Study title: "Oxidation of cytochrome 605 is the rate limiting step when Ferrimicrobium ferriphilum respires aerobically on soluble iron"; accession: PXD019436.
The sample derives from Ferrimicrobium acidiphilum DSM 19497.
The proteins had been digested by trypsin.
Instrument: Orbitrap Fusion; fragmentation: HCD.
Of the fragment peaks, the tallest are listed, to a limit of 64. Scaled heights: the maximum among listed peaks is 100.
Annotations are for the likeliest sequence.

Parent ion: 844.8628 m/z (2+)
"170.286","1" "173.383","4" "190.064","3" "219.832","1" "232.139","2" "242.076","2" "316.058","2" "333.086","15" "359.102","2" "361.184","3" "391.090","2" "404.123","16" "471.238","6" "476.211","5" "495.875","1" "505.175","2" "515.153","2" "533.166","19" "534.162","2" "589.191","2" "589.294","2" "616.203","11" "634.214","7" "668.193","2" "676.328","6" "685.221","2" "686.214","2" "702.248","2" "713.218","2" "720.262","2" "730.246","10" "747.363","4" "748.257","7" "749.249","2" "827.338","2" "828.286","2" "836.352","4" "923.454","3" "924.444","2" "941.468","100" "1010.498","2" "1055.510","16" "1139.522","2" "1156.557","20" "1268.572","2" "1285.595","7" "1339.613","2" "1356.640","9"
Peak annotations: 190.064 a1 | 232.139 y2 | 333.086 b2 | 361.184 y3 | 404.123 b3 | 471.238 y9^2+ | 476.211 y4 | 505.175 a4 | 515.153 b4-H2O | 533.166 b4 | 589.294 y5 | 616.203 b5-H2O | 634.214 b5 | 676.328 y6 | 720.262 a6 | 730.246 b6-H2O | 747.363 y7 | 748.257 b6 | 828.286 b7-NH3 | 836.352 parent-NH3^2+ | 923.454 y9-H2O | 924.444 y9-NH3 | 941.468 y9 | 1055.510 y10 | 1156.557 y11 | 1268.572 y12-NH3 | 1285.595 y12 | 1339.613 y13-NH3 | 1356.640 y13
Potential peptides:
* [Carbamidomethyl]-C[Carbamidomethyl]DAETNPPASIDEGR - 75%